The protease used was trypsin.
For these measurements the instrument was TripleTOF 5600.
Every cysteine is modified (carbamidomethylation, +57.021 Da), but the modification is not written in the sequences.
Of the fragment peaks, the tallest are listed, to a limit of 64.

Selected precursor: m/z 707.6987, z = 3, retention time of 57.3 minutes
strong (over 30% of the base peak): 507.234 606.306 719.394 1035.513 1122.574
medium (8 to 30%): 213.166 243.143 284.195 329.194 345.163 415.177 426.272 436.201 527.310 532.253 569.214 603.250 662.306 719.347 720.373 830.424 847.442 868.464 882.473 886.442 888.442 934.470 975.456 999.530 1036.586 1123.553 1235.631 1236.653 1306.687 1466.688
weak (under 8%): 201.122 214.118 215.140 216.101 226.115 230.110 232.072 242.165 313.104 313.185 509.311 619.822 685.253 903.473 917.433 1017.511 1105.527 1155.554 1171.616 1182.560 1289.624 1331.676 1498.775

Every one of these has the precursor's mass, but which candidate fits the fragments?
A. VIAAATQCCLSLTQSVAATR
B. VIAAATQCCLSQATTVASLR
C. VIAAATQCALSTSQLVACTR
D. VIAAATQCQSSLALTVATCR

Result: C, VIAAATQCALSTSQLVACTR.

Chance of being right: 99%
Fragment ions: 201.122 = internal-LS, 214.118 = internal-AAA, 232.072 = internal-CA, 284.195 = b3, 426.272 = b5, 436.201 = y3, 507.234 = y4, 509.311 = b6-18, 527.310 = b6, 606.306 = y5, 719.394 = y6, 830.424 = y7-17, 847.442 = y7, 886.442 = b9, 917.433 = y8-17, 934.470 = y8, 999.530 = b10, 1017.511 = y9-18, 1035.513 = y9, 1105.527 = y10-17, 1122.574 = y10, 1235.631 = y11, 1306.687 = y12, 1466.688 = y13, 1498.775 = b15-17